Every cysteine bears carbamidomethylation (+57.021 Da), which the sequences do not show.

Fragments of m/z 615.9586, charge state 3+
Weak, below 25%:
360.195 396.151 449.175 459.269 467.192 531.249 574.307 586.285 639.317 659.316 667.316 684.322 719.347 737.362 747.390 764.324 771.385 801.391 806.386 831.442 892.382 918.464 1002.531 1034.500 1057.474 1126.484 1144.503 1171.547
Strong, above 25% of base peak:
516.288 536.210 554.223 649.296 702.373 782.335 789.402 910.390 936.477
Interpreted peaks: 360.195 [y3], 459.269 [y4], 516.288 [y5], 702.373 [y6], 789.402 [y7], 936.477 [y8], 396.151 [b3], 467.192 [b4], 554.223 [b5], 667.316 [b6], 782.335 [b7], 910.390 [b8], 1057.474 [b9], 1144.503 [b10], 771.385 [y7-H2O], 918.464 [y8-H2O], 449.175 [b4-H2O], 536.210 [b5-H2O], 649.296 [b6-H2O], 764.324 [b7-H2O], 892.382 [b8-H2O], 1126.484 [b10-H2O], 639.317 [a6]
Candidate: (fo)-HETASIDQFSWGVANR [0.80]; or HET(fo)ASIDQFSWGVANR [0.05]; or something else [0.15]
Too few site-determining ions to place the modification firmly.

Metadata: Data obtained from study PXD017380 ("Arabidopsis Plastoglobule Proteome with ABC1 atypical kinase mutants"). Organism: Arabidopsis thaliana. Recorded for this sample: strain: Col-0; time: 2.5 weeks growth; medium: soil, 16 hour photoperiod. Proteolytic enzyme: trypsin. Instrument = Q Exactive.